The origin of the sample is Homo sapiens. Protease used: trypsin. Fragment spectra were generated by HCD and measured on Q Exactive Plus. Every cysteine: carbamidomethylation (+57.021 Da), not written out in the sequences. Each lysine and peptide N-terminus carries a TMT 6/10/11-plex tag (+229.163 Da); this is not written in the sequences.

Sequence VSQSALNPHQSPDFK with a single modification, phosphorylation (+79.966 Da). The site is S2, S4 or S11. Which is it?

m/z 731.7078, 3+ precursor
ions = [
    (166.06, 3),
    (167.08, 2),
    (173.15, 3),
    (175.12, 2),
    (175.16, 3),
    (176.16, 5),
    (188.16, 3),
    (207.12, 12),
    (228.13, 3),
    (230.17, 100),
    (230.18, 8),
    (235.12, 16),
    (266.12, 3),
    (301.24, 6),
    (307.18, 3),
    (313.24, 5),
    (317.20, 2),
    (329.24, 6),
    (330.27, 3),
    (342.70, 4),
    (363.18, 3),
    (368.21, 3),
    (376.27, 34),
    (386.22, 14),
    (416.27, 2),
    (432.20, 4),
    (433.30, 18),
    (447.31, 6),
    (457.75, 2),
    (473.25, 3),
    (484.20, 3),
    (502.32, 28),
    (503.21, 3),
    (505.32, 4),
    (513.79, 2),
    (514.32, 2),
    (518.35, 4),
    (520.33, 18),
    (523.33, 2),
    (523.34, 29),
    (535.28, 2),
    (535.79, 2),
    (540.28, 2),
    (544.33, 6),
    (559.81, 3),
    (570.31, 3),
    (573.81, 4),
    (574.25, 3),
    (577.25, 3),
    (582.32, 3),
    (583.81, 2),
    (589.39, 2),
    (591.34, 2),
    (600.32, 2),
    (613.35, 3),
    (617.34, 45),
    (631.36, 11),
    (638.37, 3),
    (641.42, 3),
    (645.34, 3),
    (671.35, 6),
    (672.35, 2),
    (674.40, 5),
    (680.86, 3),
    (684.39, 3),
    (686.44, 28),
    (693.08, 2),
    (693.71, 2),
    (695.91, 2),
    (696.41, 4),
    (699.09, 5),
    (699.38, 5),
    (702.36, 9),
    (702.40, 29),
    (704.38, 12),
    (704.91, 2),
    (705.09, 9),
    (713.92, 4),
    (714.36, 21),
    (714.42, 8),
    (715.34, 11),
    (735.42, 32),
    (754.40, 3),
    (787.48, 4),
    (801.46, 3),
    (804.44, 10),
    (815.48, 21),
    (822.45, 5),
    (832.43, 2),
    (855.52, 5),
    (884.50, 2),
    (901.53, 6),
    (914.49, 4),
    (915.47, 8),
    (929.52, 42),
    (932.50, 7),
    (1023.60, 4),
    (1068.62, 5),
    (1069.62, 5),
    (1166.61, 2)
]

The ions b5 at 702.40, b6 at 815.48 and b7 at 929.52 fit S11 and not S4. The evidence from b5 at 702.40, b6 at 815.48 and b7 at 929.52 fits S11 and not S2. The site is S11, that is, VSQSALNPHQS(ph)PDFK.

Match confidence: 99%
Marked peaks: 230.17 = cleaved tag, 929.52 = b7, 376.27 = y1, 735.42 = y4, 702.40 = b5, 523.34 = y2, 815.48 = b6, 631.36 = b4, 804.44 = y5-H3PO4, 932.50 = y6-H3PO4, 901.53 = a7, 301.24 = a1, 329.24 = b1, 544.33 = b3, 674.40 = a5, 573.81 = b9-NH3 2+, 787.48 = a6, 680.86 = b11-H3PO4 2+, 363.18 = int PHQ, 582.32 = b9 2+, 613.35 = b4-H2O, 684.39 = b5-H2O, 368.21 = y4 2+, 638.37 = y3, 1166.61 = y8-H3PO4, 535.79 = y7-H3PO4 2+ isotope, 416.27 = b2, 535.28 = y7-H3PO4 2+, 583.81 = y8-H3PO4 2+